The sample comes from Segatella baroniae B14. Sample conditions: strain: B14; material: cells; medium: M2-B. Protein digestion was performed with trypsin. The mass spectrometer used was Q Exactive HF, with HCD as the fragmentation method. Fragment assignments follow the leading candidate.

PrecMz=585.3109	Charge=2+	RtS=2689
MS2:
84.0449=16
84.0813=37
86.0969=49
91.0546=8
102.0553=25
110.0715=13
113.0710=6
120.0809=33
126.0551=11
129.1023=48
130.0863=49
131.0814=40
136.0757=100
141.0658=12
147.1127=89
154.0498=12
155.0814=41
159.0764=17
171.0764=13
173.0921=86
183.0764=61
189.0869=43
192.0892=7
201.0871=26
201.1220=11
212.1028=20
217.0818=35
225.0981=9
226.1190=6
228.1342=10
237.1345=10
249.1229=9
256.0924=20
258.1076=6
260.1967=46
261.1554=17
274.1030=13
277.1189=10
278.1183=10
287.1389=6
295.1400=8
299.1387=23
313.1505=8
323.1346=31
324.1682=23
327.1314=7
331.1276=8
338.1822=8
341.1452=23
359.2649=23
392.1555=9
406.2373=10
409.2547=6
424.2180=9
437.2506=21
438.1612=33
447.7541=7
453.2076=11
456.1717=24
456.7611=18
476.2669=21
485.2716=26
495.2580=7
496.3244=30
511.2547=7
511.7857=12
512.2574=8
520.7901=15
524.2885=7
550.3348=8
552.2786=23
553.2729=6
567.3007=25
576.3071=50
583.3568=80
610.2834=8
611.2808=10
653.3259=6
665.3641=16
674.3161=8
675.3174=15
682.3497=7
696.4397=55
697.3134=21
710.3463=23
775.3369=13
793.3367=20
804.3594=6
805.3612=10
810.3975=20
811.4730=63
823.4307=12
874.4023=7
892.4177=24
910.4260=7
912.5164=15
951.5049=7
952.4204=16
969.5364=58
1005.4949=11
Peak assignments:
y1 147.1127
a2 173.0921
y5 583.3568
y7 811.4730
b2-H2O 183.0764
y9 969.5364
y6 696.4397
prec-H2O^2 576.3071
immonium L/I 86.0969
y1-NH3 130.0863
y1-H2O 129.1023
y2 260.1967
int. TD-CO 189.0869
int. GT-CO 131.0814
immonium K-NH3 84.0813
int. TD 217.0818
y4 496.3244
y9^2 485.2716
b2 201.0871
a1 102.0553
b9-H2O 892.4177
b5-H2O 456.1717
b4-H2O 341.1452
y3 359.2649
int. SHV 324.1682
int. LSHV 437.2506
y9-H2O^2 476.2669
int. GTD-H2O 256.0924
y8^2 456.7611
int. GT 159.0764
immonium E-H2O 84.0449
y8 912.5164
y10^2 520.7901
int. GTD 274.1030
immonium H 110.0715
y10-H2O^2 511.7857
int. GT-H2O 141.0658
int. DLSH 453.2076
b10-H2O 1005.4949
int. LS 201.1220
int. HV 237.1345
y7^2 406.2373
int. SH 225.0981
int. LSH 338.1822
b10^2 512.2574
y8-H2O^2 447.7541
b9 910.4260
b3 258.1076
Hits:
* EAGTDLSHVIK (99%)
Modifications: none | Chemical formula: C50H84N14O18 | Mass error: -1.3 ppm | Bonds covered: 10 of 10 | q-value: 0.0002 | Source protein: Putative endoribonuclease L-PSP (PBR_2796, D8DZH2) | Taxon: Segatella baroniae | Observed mass: 1168.607 Da | Residues the ladder does not order: none